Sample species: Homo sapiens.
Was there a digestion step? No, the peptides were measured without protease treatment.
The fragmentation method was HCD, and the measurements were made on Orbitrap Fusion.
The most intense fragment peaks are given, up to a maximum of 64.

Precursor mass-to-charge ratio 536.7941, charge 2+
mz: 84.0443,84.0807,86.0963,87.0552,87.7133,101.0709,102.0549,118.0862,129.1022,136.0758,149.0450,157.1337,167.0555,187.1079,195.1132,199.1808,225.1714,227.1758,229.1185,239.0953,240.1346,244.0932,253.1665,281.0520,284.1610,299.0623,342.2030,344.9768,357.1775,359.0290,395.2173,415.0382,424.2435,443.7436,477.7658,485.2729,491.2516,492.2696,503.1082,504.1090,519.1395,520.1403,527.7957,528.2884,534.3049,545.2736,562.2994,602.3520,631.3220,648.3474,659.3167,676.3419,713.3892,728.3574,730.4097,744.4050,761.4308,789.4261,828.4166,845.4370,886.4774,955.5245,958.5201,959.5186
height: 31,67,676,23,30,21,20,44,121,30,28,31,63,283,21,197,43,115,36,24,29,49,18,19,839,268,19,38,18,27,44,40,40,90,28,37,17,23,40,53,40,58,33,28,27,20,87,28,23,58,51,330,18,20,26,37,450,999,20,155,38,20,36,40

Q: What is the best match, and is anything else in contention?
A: RLYENLPPA - 99%

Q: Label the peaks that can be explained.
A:
- 187.1079: y2 +PA
- 284.1610: y3 +P
- 562.2994: b4
- 676.3419: b5 +N
- 789.4261: b6 +L
- 395.2173: b6^2
- 886.4774: b7 +P
- 443.7436: b7^2
- 492.2696: b8^2 +P
- 253.1665: b2-NH3
- 545.2736: b4-NH3
- 659.3167: b5-NH3
- 534.3049: a4
- 648.3474: a5
- 761.4308: a6
- 195.1132: internal PP
- 244.0932: internal EN
- 357.1775: internal ENL
- 84.0443: E-H2O immonium
- 86.0963: L/I immonium
- 87.0552: N immonium
- 102.0549: E immonium
- 136.0758: Y immonium
Probable co-eluting peptide: ILDQKINEV [z=2] - y1 118.0862, b2 227.1758, b3 342.2030, y5 602.3520, y6 730.4097, y7 845.4370, y8 958.5201